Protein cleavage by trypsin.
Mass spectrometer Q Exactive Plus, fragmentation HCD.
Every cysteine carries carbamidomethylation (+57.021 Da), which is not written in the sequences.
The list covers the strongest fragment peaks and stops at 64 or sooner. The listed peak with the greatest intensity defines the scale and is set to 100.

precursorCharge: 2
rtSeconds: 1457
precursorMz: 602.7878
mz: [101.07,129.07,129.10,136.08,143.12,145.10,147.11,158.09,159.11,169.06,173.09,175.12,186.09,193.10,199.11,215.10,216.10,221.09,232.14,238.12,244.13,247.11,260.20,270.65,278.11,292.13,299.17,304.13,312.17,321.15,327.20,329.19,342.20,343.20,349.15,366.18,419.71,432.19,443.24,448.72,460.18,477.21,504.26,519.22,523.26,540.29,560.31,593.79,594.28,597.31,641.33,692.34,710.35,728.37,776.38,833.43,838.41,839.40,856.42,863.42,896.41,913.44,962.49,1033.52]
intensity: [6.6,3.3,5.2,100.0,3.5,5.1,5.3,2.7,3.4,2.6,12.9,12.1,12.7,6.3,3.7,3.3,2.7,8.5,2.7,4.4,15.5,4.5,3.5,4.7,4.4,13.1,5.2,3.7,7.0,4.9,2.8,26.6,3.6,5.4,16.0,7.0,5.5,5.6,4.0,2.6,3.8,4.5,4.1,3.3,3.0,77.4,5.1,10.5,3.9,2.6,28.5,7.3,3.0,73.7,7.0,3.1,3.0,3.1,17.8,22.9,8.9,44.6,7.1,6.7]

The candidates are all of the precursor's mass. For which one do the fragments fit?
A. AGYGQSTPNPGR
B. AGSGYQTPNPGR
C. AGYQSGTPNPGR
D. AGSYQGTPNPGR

Option: A; peptide: AGYGQSTPNPGR. The b and y ions that match come to 13 for A, 8 for B, 9 for C and 8 for D.

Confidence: secure, 99%
Annotation: y1 (175.12) | y2 (232.14) | y3 (329.19) | y4 (443.24) | y5 (540.29) | y6 (641.33) | y7 (728.37) | y8 (856.42) | y9 (913.44) | b2 (129.07) | b3 (292.13) | b4 (349.15) | b5 (477.21) | y1-NH3 (158.09) | y3-NH3 (312.17) | y5-NH3 (523.26) | y7-H2O (710.35) | y8-H2O (838.41) | y8-NH3 (839.40) | y8-H2O^2 (419.71) | y9-NH3 (896.41) | y9-NH3^2 (448.72) | b5-NH3 (460.18) | a2 (101.07) | a4 (321.15) | parent-H2O^2 (593.79) | parent-NH3^2 (594.28) | int GQ (186.09) | int GY-CO (193.10) | int TP (199.11) | int QS (216.10) | int GY (221.09) | int GYG (278.11) | int PNPG (366.18) | imm. Y (136.08)